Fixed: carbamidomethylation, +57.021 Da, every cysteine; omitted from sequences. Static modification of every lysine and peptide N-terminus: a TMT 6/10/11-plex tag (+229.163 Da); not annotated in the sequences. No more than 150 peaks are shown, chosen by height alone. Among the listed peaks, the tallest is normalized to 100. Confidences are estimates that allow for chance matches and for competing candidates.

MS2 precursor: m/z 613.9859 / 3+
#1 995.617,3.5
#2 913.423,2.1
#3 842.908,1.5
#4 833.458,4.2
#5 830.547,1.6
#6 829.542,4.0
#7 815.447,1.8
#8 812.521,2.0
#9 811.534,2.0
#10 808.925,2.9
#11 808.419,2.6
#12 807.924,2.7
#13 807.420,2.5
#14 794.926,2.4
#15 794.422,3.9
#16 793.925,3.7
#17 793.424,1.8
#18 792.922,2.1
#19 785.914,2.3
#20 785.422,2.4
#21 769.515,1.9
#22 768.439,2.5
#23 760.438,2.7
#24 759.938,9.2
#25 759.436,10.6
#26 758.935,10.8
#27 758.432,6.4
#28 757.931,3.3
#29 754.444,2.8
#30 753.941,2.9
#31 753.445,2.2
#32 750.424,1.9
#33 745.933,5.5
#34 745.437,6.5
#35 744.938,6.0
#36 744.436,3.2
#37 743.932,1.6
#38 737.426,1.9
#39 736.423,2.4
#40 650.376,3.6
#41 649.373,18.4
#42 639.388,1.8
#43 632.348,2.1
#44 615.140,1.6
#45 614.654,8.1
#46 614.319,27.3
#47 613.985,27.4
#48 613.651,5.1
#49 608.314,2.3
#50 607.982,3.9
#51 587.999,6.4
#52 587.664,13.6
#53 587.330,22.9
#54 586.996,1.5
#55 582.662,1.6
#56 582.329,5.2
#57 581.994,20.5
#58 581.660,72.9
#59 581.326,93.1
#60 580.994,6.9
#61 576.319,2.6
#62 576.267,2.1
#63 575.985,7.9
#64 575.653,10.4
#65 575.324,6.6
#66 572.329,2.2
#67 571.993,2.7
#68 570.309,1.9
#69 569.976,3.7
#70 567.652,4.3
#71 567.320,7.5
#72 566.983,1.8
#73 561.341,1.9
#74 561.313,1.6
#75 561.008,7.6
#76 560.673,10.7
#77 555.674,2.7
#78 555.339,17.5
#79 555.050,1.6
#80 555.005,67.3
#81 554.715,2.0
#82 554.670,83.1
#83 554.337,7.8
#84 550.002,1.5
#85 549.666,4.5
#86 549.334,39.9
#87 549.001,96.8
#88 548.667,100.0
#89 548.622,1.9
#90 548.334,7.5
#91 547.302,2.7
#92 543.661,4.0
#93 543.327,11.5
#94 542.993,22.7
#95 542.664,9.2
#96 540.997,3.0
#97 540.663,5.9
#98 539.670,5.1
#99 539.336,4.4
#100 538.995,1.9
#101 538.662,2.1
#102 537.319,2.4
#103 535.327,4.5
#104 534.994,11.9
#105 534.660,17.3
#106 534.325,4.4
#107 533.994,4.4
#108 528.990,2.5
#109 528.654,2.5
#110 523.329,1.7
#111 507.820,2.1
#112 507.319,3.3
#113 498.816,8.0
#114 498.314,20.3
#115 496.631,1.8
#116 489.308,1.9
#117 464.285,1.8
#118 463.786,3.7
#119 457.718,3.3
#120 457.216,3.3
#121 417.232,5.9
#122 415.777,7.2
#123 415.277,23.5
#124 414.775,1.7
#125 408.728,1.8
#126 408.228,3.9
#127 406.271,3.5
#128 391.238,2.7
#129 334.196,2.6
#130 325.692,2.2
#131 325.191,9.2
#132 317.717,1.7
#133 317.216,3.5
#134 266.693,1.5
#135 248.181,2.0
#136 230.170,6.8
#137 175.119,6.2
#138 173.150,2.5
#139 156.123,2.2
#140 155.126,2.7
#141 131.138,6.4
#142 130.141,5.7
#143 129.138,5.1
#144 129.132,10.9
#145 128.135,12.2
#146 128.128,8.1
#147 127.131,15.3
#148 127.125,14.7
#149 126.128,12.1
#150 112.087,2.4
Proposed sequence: HRGS[+79.9663]PS[+79.9663]PVTKR [99%]
Formula: C67[13C]8H130N22[15N]2O25P2 | Monoisotopic mass: 1838.9323 Da | Mass error: +1.9 ppm | Cleavages seen: 6 of 10 | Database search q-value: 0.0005 | Protein: Serine/arginine repetitive matrix protein 1 (srrm1, E7F1X7) | Location: 664-674
Fragment matches: 112.09 is immonium R-NH3; 126.13 is reporter; 127.13 is reporter; 127.13 is reporter; 128.13 is reporter; 128.14 is reporter; 129.13 is reporter; 129.14 is reporter; 130.14 is reporter; 131.14 is reporter; 175.12 is y1+; 230.17 is intact tag; 266.69 is y2++; 317.22 is y3++; 317.72 is y3++ iso1; 325.19 is b4-H3PO4++; 325.69 is b4-H3PO4++ iso1; 406.27 is y5-H2O++; 415.28 is y5++; 415.78 is y5++ iso1; 457.22 is b6-H3PO4++; 457.72 is b6-H3PO4++ iso1; 498.31 is y7-H3PO4++; 498.82 is y7-H3PO4++ iso1; 523.33 is b2+; 547.30 is y7++; 581.33 is p-H3PO4+++; 581.66 is p-H3PO4+++ iso1; 581.99 is p-H3PO4+++ iso2; 582.33 is p-H3PO4+++ iso3; 607.98 is p-H2O+++; 608.31 is p-H2O+++ iso1; 613.99 is p+++; 614.32 is p+++ iso1; 614.65 is p+++ iso2; 649.37 is b4-H3PO4+; 650.38 is b4-H3PO4+ iso1; 811.53 is y5-H2O+; 812.52 is y5-NH3+; 829.54 is y5+; 830.55 is y5+ iso1; 913.42 is b6-H3PO4+; 995.62 is y7-H3PO4+

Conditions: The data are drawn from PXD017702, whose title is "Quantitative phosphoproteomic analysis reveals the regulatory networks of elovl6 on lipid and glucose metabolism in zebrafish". The sample comes from Danio rerio. Proteolysis was carried out with trypsin. These are HCD spectra acquired on Q Exactive Plus.